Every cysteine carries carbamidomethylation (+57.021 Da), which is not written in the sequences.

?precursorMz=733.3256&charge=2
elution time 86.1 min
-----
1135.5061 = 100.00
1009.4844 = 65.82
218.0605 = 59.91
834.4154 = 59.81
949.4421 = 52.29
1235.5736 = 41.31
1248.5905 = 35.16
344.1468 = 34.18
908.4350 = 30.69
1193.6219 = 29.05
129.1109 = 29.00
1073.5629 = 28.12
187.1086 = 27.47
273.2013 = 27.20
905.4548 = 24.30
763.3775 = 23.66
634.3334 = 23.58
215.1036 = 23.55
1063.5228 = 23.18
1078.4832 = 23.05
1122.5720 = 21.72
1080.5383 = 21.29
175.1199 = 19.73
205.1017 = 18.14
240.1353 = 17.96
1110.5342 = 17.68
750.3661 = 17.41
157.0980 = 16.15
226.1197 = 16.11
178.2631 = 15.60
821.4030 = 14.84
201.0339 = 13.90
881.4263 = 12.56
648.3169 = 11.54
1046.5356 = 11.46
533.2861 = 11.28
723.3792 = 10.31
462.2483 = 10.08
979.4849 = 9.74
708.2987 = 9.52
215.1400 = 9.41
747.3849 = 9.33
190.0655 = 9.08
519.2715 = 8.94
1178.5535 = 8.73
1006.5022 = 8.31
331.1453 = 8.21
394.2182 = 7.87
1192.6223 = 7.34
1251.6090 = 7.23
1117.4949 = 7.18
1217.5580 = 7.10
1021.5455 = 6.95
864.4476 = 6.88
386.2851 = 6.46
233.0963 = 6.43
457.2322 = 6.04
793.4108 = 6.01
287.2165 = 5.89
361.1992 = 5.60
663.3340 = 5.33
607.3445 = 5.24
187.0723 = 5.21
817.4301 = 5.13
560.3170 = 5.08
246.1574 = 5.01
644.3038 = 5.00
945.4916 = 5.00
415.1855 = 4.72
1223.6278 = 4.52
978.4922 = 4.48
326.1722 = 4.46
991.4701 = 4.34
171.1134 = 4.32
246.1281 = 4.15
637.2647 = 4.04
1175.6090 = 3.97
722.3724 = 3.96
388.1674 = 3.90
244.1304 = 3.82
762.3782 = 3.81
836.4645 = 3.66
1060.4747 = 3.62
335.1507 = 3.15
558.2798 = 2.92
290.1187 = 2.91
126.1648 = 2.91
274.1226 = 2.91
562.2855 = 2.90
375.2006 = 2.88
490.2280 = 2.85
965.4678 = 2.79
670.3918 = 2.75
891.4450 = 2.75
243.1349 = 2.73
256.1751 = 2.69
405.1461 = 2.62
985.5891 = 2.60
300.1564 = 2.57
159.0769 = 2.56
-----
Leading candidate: GCLGEDAETATWR (prob. 99%)
Modifications: only the fixed ones | Chemical formula: C60H92N18O23S | Calculated monoisotopic mass: 1464.6303 Da | Explained intensity: 34% | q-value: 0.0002 | Protein's organism: Rhizobium etli | Order not shown by the fragments: G1-C2
Fragment ions:
y10 1135.5061
b2 218.0605
y7 834.4154
y8 949.4421
y11 1248.5905
y6 763.3775
y5 634.3334
y9 1078.4832
y1 175.1199
y4 533.2861
y3 462.2483
a2 190.0655
b3 331.1453
y10-H2O 1117.4949
y2 361.1992
LGED internal 415.1855
b4 388.1674
y9-H2O 1060.4747
LGE internal 300.1564

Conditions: Source species: Rhizobium etli CFN 42. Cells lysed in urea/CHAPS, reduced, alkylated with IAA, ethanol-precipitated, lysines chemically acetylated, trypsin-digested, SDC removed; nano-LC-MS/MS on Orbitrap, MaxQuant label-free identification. The sample: strain: CFN42; material: bacteroids from root nodules; setting: symbiosis with Phaseolus vulgaris; time: 18 days post-inoculation. Protein digestion was performed with trypsin. Tandem mass spectra were obtained on LTQ by means of HCD fragmentation.